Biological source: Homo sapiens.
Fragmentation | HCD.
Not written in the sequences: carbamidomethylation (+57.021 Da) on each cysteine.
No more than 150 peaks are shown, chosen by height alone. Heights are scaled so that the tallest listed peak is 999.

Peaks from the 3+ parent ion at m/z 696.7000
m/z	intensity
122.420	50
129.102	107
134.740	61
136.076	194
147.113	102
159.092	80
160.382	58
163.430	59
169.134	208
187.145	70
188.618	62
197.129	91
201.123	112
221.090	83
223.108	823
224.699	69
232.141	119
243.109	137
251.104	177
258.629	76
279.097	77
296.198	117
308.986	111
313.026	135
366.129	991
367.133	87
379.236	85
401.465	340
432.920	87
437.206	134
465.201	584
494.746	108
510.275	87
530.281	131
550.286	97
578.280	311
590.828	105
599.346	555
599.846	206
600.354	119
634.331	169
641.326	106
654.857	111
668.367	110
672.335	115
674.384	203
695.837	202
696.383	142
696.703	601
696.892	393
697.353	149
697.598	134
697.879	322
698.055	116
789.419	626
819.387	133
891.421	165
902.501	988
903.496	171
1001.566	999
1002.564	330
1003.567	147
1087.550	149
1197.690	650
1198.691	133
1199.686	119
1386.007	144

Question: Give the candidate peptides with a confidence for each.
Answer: SYDVIANQPVVIDNGSGVIK
Probability: 90%

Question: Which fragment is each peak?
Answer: 147.113 is y1, 674.384 is y7, 789.419 is y8, 902.501 is y9, 1001.566 is y10, 1197.690 is y12, 599.346 is y12++, 251.104 is b2, 366.129 is b3, 465.201 is b4, 578.280 is b5, 891.421 is b8, 1087.550 is b10, 129.102 is y1-H2O, 590.828 is y12-NH3++, 654.857 is y13-NH3++, 223.108 is a2, 437.206 is a4, 550.286 is a5, 696.703 is prec+++, 169.134 is internal PV-CO, 197.129 is internal PV, 243.109 is internal NQ, 279.097 is internal YD, 296.198 is internal PVV, 136.076 is imm Y, 367.133 is b3 13C, 599.846 is y12++ 13C, 1002.564 is y10 13C, 1003.567 is y10 13C2, 1198.691 is y12 13C, 1199.686 is y12 13C2